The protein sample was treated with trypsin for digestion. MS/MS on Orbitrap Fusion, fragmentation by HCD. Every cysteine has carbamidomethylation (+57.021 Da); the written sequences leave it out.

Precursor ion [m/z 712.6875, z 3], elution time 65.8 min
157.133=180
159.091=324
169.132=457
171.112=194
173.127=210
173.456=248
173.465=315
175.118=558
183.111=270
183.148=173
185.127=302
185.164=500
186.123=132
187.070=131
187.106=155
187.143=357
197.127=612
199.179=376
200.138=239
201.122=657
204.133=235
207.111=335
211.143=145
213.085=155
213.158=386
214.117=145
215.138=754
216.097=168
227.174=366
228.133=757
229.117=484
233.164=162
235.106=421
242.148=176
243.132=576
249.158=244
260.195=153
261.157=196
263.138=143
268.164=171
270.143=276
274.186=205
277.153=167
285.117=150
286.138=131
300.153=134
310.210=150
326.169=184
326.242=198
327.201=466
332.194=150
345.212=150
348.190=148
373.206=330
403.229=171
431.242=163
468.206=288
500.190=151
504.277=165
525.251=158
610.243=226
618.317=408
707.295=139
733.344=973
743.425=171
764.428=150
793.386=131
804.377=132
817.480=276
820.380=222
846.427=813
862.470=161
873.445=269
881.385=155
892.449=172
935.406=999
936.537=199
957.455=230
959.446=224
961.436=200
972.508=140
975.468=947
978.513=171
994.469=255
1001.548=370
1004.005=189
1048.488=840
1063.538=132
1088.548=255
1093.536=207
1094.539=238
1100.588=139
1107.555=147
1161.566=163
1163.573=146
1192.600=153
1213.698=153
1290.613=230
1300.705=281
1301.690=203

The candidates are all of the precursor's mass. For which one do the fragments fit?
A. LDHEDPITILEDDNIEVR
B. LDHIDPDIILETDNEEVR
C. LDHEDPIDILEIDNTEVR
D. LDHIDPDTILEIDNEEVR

Candidate C, LDHEDPIDILEIDNTEVR. In terms of matched b and y ions, the counts are 7 for A, 4 for B, 18 for C and 4 for D.

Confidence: almost certain
Explained peaks: 175.118 [y1], 201.122 [a2], 229.117 [b2], 274.186 [y2], 326.169 [int(DPI)], 403.229 [y3], 468.206 [b8++], 504.277 [y4], 610.243 [b5], 618.317 [y5], 707.295 [b6], 733.344 [y6], 820.380 [b7], 846.427 [y7], 935.406 [b8], 957.455 [y8-H2O], 975.468 [y8], 1048.488 [b9], 1088.548 [y9], 1161.566 [b10], 1290.613 [b11]